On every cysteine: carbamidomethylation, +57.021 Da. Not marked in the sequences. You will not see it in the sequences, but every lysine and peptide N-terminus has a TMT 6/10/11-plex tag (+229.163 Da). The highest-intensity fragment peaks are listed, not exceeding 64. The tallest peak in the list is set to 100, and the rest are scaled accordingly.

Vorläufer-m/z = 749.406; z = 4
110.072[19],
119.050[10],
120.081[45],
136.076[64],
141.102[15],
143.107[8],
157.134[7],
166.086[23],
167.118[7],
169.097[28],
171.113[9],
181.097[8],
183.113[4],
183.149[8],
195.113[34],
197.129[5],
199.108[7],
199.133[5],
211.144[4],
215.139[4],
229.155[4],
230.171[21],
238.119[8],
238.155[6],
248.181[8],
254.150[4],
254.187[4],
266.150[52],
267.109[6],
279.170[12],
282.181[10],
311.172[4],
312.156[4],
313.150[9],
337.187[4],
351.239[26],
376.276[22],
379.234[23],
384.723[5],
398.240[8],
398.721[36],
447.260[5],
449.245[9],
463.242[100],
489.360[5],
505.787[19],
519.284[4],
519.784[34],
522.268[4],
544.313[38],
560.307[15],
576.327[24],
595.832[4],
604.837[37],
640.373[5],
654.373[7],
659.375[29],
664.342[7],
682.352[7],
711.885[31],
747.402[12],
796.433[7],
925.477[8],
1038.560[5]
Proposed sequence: GCLVHEILGVDALYPTGGLGGAAPPAIF
Confidence in the match: 0.50
Other candidates: GCLVHELLGVDALYPTGGLGGAAPPAIF (prob. 0.50)
Peak assignments, taking the likeliest candidate:
- 110.072: imm. H
- 120.081: imm. F
- 136.076: imm. Y
- 141.102: internal AP-CO
- 166.086: y1
- 167.118: internal PP-CO
- 169.097: internal AP
- 171.113: internal LG
- 181.097: internal PT-H2O
- 195.113: internal PP
- 199.108: internal PT
- 230.171: tag ion
- 266.150: internal APP
- 267.109: internal HE
- 279.170: y2
- 282.181: internal PAI
- 313.150: internal PTGG
- 337.187: internal AAPP
- 379.234: internal PPAI
- 398.721: b5++
- 447.260: y4
- 463.242: b6++
- 519.784: b7++
- 544.313: y5
- 560.307: b3
- 576.327: b8++
- 595.832: b9-H2O++
- 604.837: b9++
- 654.373: b10++
- 659.375: b4
- 711.885: b11++
- 747.402: b12++
- 796.433: b5
- 925.477: b6
- 1038.560: b7

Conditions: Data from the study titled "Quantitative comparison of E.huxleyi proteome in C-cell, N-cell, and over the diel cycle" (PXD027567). Species of origin: Emiliania huxleyi. Quantitative TMT proteomics of whole-cell Emiliania huxleyi proteome over a 24 hour light/dark cycle, and comparing calcifying C-cells with non-calcifying N-cells. The design samples time points across the diel cycle. The proteins underwent trypsin digestion. Fragmentation by HCD; spectra measured on Q Exactive HF.